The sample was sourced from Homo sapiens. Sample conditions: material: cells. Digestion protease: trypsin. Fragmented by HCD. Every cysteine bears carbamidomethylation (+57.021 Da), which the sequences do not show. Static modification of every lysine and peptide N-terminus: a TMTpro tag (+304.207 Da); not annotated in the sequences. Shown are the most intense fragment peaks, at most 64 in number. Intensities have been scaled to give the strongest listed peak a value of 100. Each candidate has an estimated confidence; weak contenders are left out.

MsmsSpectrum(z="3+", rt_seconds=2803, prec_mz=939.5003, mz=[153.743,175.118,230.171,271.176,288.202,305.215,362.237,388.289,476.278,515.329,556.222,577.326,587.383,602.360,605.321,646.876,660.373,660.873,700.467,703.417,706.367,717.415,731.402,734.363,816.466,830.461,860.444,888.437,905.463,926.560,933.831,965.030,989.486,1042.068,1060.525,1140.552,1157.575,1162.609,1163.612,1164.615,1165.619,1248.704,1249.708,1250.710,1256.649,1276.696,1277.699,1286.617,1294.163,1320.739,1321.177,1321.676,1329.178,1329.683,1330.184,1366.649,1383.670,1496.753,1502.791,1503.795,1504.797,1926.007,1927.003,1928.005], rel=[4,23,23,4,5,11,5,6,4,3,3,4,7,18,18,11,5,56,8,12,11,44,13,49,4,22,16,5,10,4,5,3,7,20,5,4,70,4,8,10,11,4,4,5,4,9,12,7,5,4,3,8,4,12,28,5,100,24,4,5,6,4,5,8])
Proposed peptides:
1. GGGEEPGKLPEPAEEESQVLR (almost certain)
Calculated monoisotopic mass: 2815.4849 Da
Bonds covered: 17 of 20
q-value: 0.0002
Fragment assignments:
  175.12 y1
  288.20 y2
  515.33 y4
  602.36 y5
  731.40 y6
  860.44 y7
  989.49 y8
  1060.53 y9
  1157.58 y10
  1286.62 y11
  1383.67 y12
  1496.75 y13
  965.03 y14++
  1042.07 y16++
  362.24 b1
  476.28 b3
  605.32 b4
  734.36 b5
  888.44 b7
  1320.74 b8
  660.87 b8++
  717.42 b9++
  830.46 b11++
  271.18 y2-NH3
  1140.55 y10-NH3
  1366.65 y12-NH3
  1162.61 y18-NH3++
  577.33 a4
  706.37 a5
  933.83 precursor-NH3+++
  556.22 PAEEE internal
  587.38 PGK internal
  700.47 PGKL internal
  926.56 PGKLPE internal
  305.22 tag ion